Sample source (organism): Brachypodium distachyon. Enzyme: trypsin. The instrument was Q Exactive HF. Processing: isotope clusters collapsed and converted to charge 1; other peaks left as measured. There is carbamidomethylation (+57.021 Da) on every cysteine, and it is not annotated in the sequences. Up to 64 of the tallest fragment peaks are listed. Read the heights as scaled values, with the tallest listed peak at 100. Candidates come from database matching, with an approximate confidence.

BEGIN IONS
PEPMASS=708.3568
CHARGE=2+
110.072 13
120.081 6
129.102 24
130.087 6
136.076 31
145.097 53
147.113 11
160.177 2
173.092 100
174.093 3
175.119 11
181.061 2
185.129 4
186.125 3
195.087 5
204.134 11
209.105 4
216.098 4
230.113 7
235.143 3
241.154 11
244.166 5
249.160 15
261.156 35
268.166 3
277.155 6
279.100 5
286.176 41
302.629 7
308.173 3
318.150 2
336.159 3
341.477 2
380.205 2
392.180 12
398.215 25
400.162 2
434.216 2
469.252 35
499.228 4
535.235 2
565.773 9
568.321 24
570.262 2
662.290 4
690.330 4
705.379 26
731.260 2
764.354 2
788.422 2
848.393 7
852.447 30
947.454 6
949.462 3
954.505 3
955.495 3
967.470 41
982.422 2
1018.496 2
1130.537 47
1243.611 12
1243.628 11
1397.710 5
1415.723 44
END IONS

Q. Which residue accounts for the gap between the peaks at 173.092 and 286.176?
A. The gap amounts to 113.084; the matching residue is leucine or isoleucine (L/I) at residue mass 113.084.

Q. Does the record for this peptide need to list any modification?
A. No, none.

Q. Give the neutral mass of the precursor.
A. (m/z − 1.00728) × 2 = 1414.699 Da.

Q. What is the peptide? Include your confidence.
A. TALYDFHVAHGGK
Conf.: firm

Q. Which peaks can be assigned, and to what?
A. 147.11 y1; 204.13 y2; 261.16 y3; 398.22 y4; 469.25 y5; 568.32 y6; 705.38 y7; 852.45 y8; 967.47 y9; 1130.54 y10; 565.77 y10(2+); 1243.63 y11; 173.09 b2; 286.18 b3; 848.39 b7; 947.45 b8; 1018.50 b9; 129.10 y1-H2O; 130.09 y1-NH3; 186.13 y2-H2O; 380.21 y4-H2O; 949.46 y9-H2O; 268.17 b3-H2O; 145.10 a2; 185.13 AL internal; 195.09 HG internal; 209.11 AH internal; 249.16 LY-CO internal; 277.16 LY internal; 279.10 YD internal; 308.17 HVA internal; 392.18 LYD internal; 400.16 DFH internal; 499.23 DFHV internal; 110.07 immonium H; 120.08 immonium F; 136.08 immonium Y; 174.09 b2 iso1

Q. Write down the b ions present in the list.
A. b2, b3, b7, b8 and b9.

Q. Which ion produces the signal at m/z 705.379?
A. m/z 705.379 = y7; the last 7 residues (HVAHGGK), charge 1+.

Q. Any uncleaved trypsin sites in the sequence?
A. No site was missed.